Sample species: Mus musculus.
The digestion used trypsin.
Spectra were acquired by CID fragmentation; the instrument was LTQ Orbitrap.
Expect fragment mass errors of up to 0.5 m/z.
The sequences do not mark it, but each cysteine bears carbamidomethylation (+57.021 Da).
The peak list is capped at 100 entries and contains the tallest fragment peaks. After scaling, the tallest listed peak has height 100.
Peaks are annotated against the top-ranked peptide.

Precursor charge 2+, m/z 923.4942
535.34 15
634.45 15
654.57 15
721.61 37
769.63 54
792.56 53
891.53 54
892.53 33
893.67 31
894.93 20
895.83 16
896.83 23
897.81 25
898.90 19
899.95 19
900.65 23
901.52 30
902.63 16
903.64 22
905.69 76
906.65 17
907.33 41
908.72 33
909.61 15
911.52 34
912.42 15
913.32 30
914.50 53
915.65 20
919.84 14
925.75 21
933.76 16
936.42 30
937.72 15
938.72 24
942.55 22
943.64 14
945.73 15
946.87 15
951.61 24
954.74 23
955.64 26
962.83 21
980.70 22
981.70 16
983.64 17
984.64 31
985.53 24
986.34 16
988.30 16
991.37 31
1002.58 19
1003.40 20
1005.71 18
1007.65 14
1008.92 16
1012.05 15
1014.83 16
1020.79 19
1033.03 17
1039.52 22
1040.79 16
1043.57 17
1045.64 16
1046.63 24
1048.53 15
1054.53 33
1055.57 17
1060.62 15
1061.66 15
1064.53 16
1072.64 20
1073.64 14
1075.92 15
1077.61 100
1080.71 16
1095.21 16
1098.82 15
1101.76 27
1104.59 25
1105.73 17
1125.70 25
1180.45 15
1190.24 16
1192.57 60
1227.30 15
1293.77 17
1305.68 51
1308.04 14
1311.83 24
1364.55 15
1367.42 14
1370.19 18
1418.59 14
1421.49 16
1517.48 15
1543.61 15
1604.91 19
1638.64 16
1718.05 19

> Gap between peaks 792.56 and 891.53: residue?
Spacing 98.97 -> valine (V), residue mass 99.07.

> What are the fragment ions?
y5+ 535.34 | y6+ 634.45 | b6+ 654.57 | y7+ 721.61 | b7+ 769.63 | y8+ 792.56 | y9+ 891.53 | y9+ iso1 892.53 | precursor-H2O++ 914.50 | b8+ 955.64 | b9+ 1054.53 | b9+ iso1 1055.57 | y10-NH3+ 1060.62 | y10+ 1077.61 | b10+ 1125.70 | y11+ 1192.57 | b12-H2O+ 1293.77 | y12+ 1305.68 | b12+ 1311.83 | y15+ 1604.91 | y16+ 1718.05

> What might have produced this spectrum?
KIDALLDWVASVGSSER
Confidence: fairly high
Not ruled out: n/a